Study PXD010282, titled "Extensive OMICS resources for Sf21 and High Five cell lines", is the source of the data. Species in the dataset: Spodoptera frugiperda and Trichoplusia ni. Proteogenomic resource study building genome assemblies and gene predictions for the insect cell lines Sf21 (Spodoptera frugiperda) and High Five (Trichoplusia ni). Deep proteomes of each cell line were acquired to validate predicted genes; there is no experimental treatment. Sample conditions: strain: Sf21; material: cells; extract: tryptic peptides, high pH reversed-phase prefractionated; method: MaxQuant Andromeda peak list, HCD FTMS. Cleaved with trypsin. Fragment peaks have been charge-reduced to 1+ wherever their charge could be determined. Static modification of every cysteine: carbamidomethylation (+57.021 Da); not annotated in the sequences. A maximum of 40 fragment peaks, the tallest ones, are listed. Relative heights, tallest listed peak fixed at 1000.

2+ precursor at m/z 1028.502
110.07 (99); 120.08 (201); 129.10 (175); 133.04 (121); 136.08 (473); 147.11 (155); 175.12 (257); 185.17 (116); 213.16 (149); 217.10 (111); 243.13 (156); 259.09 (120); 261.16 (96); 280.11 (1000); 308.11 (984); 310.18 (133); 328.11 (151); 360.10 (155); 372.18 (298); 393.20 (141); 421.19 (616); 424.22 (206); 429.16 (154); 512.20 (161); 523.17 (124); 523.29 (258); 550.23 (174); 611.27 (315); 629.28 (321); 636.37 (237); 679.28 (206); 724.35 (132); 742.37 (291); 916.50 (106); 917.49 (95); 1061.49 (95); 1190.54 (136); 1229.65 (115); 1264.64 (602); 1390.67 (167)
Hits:
1) CFIEEIPDDTTVIVNYK, probability 0.99
Modified residues: only the fixed ones | Molecular formula: C92H142N20O31S | Monoisotopic mass: 2054.9871 Da | Share of listed intensity explained: 75% | Backbone bonds with an ion: 10 of 16 | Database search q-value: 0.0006 | Measured neutral mass: 2054.989 Da | Residues the ladder does not order: C1-F2, P7-V12
Interpreted peaks: 280.11 is a2, 308.11 is b2, 421.19 is b3, 1264.64 is y11, 136.08 is immonium Y, 629.28 is int PDDTTV, 372.18 is int IEE, 523.29 is y4, 636.37 is y5, 424.22 is y3, 679.28 is b5, 120.08 is immonium F, 129.10 is y1-H2O, 550.23 is b4, 243.13 is int IE, 147.11 is y1, 429.16 is int PDDT, 328.11 is int PDD, 213.16 is int VI, 393.20 is a3, 310.18 is y2, 133.04 is a1, 259.09 is int EE, 185.17 is int VI-CO, 261.16 is int FI